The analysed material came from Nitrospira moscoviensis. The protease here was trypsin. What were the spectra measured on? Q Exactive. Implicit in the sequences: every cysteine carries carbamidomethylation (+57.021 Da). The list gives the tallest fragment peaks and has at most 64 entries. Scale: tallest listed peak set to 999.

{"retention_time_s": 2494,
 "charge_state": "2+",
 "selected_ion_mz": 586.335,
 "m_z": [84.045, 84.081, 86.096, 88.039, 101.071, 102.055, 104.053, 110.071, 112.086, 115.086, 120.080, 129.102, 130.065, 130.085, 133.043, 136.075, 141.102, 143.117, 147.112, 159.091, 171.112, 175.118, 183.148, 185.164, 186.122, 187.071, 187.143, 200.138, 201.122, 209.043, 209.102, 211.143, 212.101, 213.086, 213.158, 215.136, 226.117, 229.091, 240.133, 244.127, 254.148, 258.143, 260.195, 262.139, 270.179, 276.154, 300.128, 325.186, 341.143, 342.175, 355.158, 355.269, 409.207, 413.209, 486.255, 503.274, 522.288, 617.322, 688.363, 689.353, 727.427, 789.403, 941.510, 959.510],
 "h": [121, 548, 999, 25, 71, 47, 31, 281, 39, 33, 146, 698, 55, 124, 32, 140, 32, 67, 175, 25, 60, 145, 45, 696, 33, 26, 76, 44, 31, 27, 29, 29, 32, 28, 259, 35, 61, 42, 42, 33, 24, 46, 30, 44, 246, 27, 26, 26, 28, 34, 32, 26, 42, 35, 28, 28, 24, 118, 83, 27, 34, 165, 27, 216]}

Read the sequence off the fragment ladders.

The 2+ precursor at m/z 586.335 corresponds to a neutral mass of 1170.655 Da.

The y series is read from the C-terminus and starts from water plus a proton (19.018):
y1 147.112: +128.094 = K
y2 276.154: +129.042 = E
y4 503.274: +227.120 = possibly A + R, or L/I + N, or Q + V
y ion 617.322: +114.048 = perhaps N, or G + G
y ion 688.363: +71.041 = A
y ion 789.403: +101.040 = T
y ion 959.510: +170.107 = possibly A + V, or G + L/I
Last y -> MH+ (whole peptide): 212.15 = possibly L/I + V

From a start of one proton (1.007), the b ions read from the N-terminal end:
b2 213.158: +212.151 = possibly L/I + V
b3 270.179: +57.021 = G

Between the cleavages of b 270.179 and y 789.403, by the precursor mass: 113.09 = L/I

Putting the steps together: [gap 212.151]GLTA[gap 114.048][gap 227.120]EK. This is not a full sequence. Leu and Ile weigh the same, so both are written L.

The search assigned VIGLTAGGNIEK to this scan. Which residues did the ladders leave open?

VI weighs 212.152, for the gap of 212.151.
GG weighs 114.043, for the gap of 114.048.
NI weighs 227.127, for the gap of 227.120.
The whole peptide comes to 1170.661 Da, against 1170.655 measured.

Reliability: near certain
Annotation:
m/z 84.045: Imm-E-H2O
m/z 84.081: Imm-K-NH3
m/z 86.096: Imm-L/I
m/z 102.055: Imm-E
m/z 129.102: y1-H2O
m/z 130.085: y1-NH3
m/z 143.117: int. IG-CO
m/z 147.112: y1
m/z 171.112: int. IG
m/z 185.164: a2
m/z 187.143: int. LT-CO
m/z 213.158: b2
m/z 215.136: int. LT
m/z 229.091: int. GGN
m/z 258.143: y2-H2O
m/z 270.179: b3
m/z 276.154: y2
m/z 300.128: int. AGGN
m/z 342.175: int. GGNI
m/z 486.255: y4-NH3
m/z 503.274: y4
m/z 617.322: y6
m/z 688.363: y7
m/z 789.403: y8
m/z 959.510: y10